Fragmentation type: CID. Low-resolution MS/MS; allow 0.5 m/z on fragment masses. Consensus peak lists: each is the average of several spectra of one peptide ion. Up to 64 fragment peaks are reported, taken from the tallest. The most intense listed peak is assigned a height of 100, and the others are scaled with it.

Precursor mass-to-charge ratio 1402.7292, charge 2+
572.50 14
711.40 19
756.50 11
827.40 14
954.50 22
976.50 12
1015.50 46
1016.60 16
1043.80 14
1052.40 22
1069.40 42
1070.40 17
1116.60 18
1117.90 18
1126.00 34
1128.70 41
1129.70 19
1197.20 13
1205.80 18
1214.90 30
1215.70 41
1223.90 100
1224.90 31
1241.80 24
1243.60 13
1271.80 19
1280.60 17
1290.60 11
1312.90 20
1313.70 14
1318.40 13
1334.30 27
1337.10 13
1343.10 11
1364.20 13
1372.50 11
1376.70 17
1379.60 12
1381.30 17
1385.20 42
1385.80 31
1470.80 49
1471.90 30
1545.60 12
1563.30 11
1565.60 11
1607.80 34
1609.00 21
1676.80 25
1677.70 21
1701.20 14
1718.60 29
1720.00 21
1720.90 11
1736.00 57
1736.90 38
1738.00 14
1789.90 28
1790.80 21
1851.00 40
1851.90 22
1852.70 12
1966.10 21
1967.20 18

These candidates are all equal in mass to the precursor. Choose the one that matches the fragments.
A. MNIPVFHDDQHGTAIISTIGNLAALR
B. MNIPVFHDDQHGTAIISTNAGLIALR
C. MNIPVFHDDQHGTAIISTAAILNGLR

C
Ion types: b and y; matched: 22 for A, 22 for B and 25 for C.

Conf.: high, 99%
Annotation: 572.50 = y5, 756.50 = y7, 827.40 = y8, 954.50 = b8, 1015.50 = y10, 1016.60 = y10 M+1, 1052.40 = b9-NH3 or y20^2, 1069.40 = b9, 1070.40 = b9 M+1, 1126.00 = y21^2, 1128.70 = y11, 1129.70 = y11 M+1, 1223.90 = y23^2, 1241.80 = y12, 1312.90 = y13, 1470.80 = y15, 1471.90 = y15 M+1, 1607.80 = y16, 1609.00 = y16 M+1, 1676.80 = b15, 1677.70 = b15 M+1, 1736.00 = y17, 1736.90 = y17 M+1, 1789.90 = b16, 1790.80 = b16 M+1, 1851.00 = y18, 1851.90 = y18 M+1, 1966.10 = y19, 1967.20 = y19 M+1